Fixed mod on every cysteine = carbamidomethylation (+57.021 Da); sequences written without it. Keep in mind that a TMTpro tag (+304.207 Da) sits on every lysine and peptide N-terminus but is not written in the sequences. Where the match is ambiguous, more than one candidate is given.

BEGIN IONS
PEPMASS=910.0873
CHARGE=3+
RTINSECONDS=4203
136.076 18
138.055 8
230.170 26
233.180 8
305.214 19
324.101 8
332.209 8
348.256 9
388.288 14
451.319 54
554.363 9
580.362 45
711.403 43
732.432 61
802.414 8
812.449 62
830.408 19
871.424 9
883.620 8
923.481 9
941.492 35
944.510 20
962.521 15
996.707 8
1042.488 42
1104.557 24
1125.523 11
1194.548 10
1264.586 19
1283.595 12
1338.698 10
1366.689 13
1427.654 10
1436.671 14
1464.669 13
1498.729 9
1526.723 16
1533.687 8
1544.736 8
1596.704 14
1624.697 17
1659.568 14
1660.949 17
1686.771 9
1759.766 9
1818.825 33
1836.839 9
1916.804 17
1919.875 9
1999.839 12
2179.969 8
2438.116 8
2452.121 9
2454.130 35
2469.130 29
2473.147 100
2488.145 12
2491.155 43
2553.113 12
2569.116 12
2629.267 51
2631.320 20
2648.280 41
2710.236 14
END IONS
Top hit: TTRS[+79.9663]PDTSAYCYETMEK (prob. 95%)
PTMs: phosphorylation on S4
Monoisotopic mass: 2727.2418 Da
Error: -0.6 ppm
Bonds covered: 11 of 16
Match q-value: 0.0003
From protein: Microtubule-associated protein 1B (Map1b, P15205)
Protein's organism: Rattus norvegicus
Annotation: imm. Y 136.08; tag ion 305.21; int(YC) 324.10; b3++ 332.21; y1 451.32; y2 580.36; y3 711.40; b4-H3PO4 732.43; a4 802.41; y4 812.45; b4 830.41; y5-H2O 923.48; y5 941.49; b6-H3PO4 944.51; b6 1042.49; y6 1104.56; b7-H2O 1125.52; y7 1264.59; b9-H2O 1283.60; b10-H3PO4 1366.69; y8 1427.65; a10 1436.67; b10 1464.67; b11-H3PO4 1526.72; a11 1596.70; b11 1624.70; y11 1686.77; b13-H3PO4 1818.83; b13 1916.80; b14-H3PO4 1919.88; b14-H2O 1999.84; b16-H3PO4 2179.97

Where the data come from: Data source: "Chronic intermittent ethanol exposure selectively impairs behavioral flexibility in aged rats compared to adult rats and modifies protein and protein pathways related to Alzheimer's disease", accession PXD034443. The sample was sourced from Rattus norvegicus. Experimental condition: material: hippocampus; time: aged (70 weeks old at start); extract: phosphopeptide enrichment; tmt mix: ethanol gavage and water gavage rats; fraction: 5. The protease used was trypsin. Instrument | Q Exactive HF.